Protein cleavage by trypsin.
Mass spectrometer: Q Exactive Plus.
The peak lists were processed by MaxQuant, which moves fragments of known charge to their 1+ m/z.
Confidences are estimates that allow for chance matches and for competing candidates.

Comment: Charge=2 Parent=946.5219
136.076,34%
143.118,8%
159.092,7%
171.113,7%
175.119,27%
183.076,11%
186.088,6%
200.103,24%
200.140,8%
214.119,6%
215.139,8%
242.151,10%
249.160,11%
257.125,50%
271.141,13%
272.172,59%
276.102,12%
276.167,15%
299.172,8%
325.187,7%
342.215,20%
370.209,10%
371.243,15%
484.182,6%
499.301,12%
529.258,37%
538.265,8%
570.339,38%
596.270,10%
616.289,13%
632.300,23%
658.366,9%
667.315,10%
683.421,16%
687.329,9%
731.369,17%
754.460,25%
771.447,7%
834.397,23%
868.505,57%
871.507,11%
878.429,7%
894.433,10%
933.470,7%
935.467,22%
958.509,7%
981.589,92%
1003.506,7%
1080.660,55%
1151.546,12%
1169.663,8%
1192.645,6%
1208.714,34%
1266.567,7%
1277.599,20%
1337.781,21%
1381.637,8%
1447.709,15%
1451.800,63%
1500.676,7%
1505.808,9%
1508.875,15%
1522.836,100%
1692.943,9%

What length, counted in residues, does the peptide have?
18 amino acid residues.

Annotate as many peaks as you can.
- y(14), 1522.836
- y(9), 981.589
- y(13), 1451.800
- y(2), 272.172
- y(8), 868.505
- y(10), 1080.660
- b(3), 257.125
- y(5), 570.339
- y(11), 1208.714
- y(1), 175.119
- y(7), 754.460
- b(2), 200.103
- a(4), 342.215
- y(6), 683.421
- y(3), 371.243
- y(4), 499.301
- b(2)-NH3, 183.076
- internal GIA, 242.151
- b(4), 370.209
- b(9)-NH3, 894.433
- y(16), 1692.943
- y(14)-NH3, 1505.808
- b(6)-NH3, 538.265
- internal GI-CO, 143.118
- internal QGI, 299.172
- internal QVP, 325.187
- internal GI, 171.113
- internal QG, 186.088

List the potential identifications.
AQGIANEQVLNALAQVPR
How sure: firm

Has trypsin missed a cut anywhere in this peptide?
No missed cleavages.

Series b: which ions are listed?
b2, b3 and b4.

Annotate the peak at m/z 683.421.
m/z 683.421 is labelled y(6), which refers to the last 6 residues (LAQVPR), charge 1+.

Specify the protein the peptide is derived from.
Protein-L-isoaspartate O-methyltransferase (pcm, A0A7H8UDL7), residues 15 to 32.